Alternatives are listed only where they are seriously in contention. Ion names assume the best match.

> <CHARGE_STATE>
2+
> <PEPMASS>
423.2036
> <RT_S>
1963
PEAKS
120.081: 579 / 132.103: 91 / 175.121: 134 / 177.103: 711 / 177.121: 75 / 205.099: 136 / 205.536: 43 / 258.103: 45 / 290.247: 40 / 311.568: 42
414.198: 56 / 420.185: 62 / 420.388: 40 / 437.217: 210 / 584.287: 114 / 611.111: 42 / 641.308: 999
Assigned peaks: 120.08 is imm F, 175.12 is y1, 177.10 is a2, 205.10 is b2, 414.20 is p-18^2+, 437.22 is y3, 584.29 is y4, 641.31 is y5
ID: GFGFFDR
ID confidence: 98%
Modifications: none | Molecular formula: C41H52N10O10 | Precursor mass error: +6.9 ppm | Share of listed intensity explained: 86%

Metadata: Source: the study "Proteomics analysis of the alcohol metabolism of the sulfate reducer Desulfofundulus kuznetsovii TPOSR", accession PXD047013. Biological source: Desulfofundulus sp. TPOSR. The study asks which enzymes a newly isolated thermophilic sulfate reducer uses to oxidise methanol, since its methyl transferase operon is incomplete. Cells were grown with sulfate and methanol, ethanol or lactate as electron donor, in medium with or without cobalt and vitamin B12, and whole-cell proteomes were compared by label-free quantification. The sample: strain: TPOSR (DSM 110707); genome: GCF_011393055.1; material: cells; treatment: methanol (20 mM) as electron donor; time: mid-exponential phase. The digestion used trypsin. Spectra were acquired by HCD fragmentation; the instrument was Orbitrap Exploris 480.